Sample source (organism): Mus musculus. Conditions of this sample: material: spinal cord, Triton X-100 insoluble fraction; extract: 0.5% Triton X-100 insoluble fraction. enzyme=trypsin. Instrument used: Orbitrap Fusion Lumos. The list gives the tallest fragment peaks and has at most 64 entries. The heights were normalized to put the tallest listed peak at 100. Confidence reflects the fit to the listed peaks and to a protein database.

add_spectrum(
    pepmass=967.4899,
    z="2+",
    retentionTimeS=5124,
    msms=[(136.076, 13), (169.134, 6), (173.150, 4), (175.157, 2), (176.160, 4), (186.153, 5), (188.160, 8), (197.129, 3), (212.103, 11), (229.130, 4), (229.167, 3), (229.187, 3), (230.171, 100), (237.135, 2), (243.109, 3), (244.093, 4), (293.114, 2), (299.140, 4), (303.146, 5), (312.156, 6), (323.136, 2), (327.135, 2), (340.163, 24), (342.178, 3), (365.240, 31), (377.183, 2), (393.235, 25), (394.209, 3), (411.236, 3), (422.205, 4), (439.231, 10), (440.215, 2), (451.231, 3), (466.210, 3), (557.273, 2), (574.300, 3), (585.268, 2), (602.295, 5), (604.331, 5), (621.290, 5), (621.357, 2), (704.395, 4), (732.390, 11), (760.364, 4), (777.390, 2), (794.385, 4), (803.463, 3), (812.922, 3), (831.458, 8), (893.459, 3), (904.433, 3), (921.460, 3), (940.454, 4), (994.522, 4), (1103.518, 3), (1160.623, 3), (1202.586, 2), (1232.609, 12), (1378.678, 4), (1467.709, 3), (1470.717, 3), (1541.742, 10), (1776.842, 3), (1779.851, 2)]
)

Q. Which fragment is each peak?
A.
y5	621.290
y6 +R	777.390
y7 +Y	940.454
y8 +Y	1103.518
y9 +V	1202.586
y12 +PNQ	1541.742
b1 +(tmt)-Y	393.235
b3 +PN	604.331
b4 +Q	732.390
b5 +V	831.458
b6 +Y	994.522
b11^2	812.922
y2-NH3	293.114
y6-NH3	760.364
a1	365.240
a4	704.395
a5	803.463
internal PVD	312.156
internal PNQ	340.163
internal NQV	342.178
internal PNQV	439.231
internal PVDQ	440.215
internal PNQVY	602.295
immonium Y	136.076
whole tag	230.171

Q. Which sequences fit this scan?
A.
* (tmt)-YPNQVYYRPVDQY [very high]

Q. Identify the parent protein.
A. Major prion protein (Prnp, P04925), residues 156 to 168 (not unique: other genes encoding it, 1).

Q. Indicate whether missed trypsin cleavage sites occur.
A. Zero missed sites.